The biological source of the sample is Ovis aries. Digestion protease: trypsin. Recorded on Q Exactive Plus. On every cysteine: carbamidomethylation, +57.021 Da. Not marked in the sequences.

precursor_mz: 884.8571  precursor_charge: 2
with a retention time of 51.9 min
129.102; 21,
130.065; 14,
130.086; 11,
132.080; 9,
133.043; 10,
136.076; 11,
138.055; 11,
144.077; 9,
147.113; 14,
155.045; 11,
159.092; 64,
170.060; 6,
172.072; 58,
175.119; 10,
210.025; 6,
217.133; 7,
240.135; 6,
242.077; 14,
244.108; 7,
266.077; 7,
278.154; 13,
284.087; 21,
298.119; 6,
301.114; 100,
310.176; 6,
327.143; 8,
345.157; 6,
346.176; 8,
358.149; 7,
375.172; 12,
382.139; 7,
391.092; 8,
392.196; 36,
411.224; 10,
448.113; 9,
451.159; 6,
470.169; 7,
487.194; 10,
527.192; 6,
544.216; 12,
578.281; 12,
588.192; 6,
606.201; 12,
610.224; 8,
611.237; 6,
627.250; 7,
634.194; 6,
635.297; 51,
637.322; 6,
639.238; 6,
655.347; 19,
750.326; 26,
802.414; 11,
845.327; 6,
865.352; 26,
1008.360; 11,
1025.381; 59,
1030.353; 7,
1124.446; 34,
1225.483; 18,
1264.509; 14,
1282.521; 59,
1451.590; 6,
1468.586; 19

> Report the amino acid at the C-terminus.
Lysine, i.e. K.

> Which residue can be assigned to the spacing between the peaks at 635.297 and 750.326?
The match is aspartate (D): gap 115.029, residue mass 115.027.

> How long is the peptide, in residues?
Number of residues: 15.

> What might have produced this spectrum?
NGEWGTVCDDGWNMK
Probability correct: 99%
Alternative assignments: none close

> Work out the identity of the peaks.
y1-H2O+ = 129.102; y1-NH3+ = 130.086; imm(C(cam)) = 133.043; a2+ = 144.077; y1+ = 147.113; b2-NH3+ = 155.045; imm(W) = 159.092; b2+ = 172.072; int. WG = 244.108; y2+ = 278.154; b3-NH3+ = 284.087; b3+ = 301.114; int. WGT-H2O = 327.143; int. WGT = 345.157; int. GWN = 358.149; y3-NH3+ = 375.172; int. CDD = 391.092; y3+ = 392.196; int. CDDG = 448.113; b4-NH3+ = 470.169; b4+ = 487.194; b5-NH3+ = 527.192; b5+ = 544.216; y4+ = 578.281; b6-H2O+ = 627.250; y5+ = 635.297; y6+ = 750.326; y7+ = 865.352; y8-NH3+ = 1008.360; y8+ = 1025.381; y9+ = 1124.446; y11-H2O+ = 1264.509; y11+ = 1282.521; y12+ = 1468.586